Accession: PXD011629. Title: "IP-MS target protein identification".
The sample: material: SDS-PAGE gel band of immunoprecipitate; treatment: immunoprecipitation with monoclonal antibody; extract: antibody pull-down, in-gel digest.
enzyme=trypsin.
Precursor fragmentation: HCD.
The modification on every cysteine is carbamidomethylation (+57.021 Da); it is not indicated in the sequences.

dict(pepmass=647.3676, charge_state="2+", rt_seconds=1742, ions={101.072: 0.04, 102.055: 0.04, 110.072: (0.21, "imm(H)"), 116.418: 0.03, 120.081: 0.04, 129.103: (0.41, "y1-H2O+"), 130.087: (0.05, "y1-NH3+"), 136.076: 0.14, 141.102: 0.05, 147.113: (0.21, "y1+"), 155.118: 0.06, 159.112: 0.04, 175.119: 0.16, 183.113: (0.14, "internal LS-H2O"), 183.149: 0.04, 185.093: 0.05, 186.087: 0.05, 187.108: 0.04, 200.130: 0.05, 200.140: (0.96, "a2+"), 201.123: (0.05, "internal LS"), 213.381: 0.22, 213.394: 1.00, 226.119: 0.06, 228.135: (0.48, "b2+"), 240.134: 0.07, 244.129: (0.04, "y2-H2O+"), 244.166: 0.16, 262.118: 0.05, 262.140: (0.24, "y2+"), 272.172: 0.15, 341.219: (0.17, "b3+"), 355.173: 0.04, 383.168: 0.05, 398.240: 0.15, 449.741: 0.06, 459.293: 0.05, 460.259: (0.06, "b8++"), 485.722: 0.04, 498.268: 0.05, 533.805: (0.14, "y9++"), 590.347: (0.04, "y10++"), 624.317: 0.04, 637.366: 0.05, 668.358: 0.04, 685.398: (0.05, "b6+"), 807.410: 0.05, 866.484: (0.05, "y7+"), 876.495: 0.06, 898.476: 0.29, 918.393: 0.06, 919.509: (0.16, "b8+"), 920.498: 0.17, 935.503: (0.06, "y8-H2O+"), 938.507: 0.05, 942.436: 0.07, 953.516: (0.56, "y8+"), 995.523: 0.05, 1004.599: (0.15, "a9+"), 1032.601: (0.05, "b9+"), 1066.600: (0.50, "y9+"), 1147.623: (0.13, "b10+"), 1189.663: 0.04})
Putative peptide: NLLSTRPHIDK
Match confidence: near certain, 99%
Modifications: none; Molecular formula: C56H96N18O17; Theoretical neutral mass: 1292.7201 Da; Protein: Armadillo repeat-containing protein 8 (ARMC8, Q8IUR7); Measured neutral mass: 1292.721 Da